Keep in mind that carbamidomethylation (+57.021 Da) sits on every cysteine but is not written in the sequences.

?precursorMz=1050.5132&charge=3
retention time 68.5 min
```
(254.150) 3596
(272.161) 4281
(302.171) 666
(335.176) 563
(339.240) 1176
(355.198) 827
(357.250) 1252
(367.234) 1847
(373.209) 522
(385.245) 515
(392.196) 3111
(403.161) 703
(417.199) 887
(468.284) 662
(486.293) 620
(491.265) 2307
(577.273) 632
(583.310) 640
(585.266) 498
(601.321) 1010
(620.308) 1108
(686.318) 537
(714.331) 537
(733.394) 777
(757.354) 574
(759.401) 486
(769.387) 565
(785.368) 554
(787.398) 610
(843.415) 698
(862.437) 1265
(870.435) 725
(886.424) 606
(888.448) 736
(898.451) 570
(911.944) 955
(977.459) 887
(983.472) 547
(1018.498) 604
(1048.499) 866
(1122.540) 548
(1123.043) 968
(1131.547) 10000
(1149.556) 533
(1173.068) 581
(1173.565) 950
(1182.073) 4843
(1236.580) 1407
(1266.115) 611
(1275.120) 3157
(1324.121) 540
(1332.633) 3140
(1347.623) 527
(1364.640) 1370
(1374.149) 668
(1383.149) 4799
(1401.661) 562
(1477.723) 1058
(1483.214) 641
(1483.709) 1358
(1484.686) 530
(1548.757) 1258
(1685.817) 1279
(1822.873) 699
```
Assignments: y3+ +MGK 335.176; y4+ +G 392.196; y5+ +V 491.265; y6+ +E 620.308; y7+ +L 733.394; y8+ +E 862.437; y9+ +D 977.459; y10+ +A 1048.499; y11+ +T 1149.556; y12+ +S 1236.580; y13+ +Q 1364.640; y14+ +I 1477.723; y15+ +A 1548.757; y16+ +H 1685.817; y16++ 843.415; y17+ +H 1822.873; y17++ 911.944; y19++ +NV 1018.498; y21++ +PE 1131.547; y22++ +T 1182.073; y23++ +W 1275.120; y24++ +D 1332.633; y25++ +T 1383.149; y27++ +SI 1483.214; b3+ +LAS 272.161; b4+ +I 385.245; b5+ +T 486.293; b6+ +D 601.321; b7+ +W 787.398; b8+ +T 888.448; y13-NH3+ 1347.623; y21-H2O++ 1122.540; y21-NH3++ 1123.043; y22-H2O++ 1173.068; y22-NH3++ 1173.565; y23-H2O++ 1266.115; y24-NH3++ 1324.121; y25-H2O++ 1374.149; b3-H2O+ 254.150; b4-H2O+ 367.234; b5-H2O+ 468.284; b6-H2O+ 583.310; b7-H2O+ 769.387; b8-H2O+ 870.435; a4+ 357.250; a7+ 759.401; internal SIT 302.171; internal ASIT 373.209; internal TDW 403.161; internal SITD 417.199; internal PENVH 577.273; internal PENVHH 714.331; y27++ isotope 1483.709
Sequences that fit:
1. LASITDWTPENVHHAIQSTADELEVGMGK (confidence 0.99)
PTMs: none | Calculated mass: 3148.5135 Da | Bonds covered: 23 of 28 | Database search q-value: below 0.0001 | From protein: Glutamate--tRNA ligase (gltX, Q7N6Y2) | Position in protein: 396-424 | Organism: Photorhabdus laumondii | Observed mass: 3148.518 Da

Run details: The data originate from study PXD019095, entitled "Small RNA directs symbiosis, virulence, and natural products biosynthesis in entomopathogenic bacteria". Sample species: Photorhabdus laumondii. Cell pellets lysed in deoxycholate buffer, reduced with TCEP, alkylated with chloroacetamide, trypsin digested, desalted on C18 spin columns; nanoLC C18 30 min gradient on Q Exactive Plus, label-free quantification. Digest: trypsin.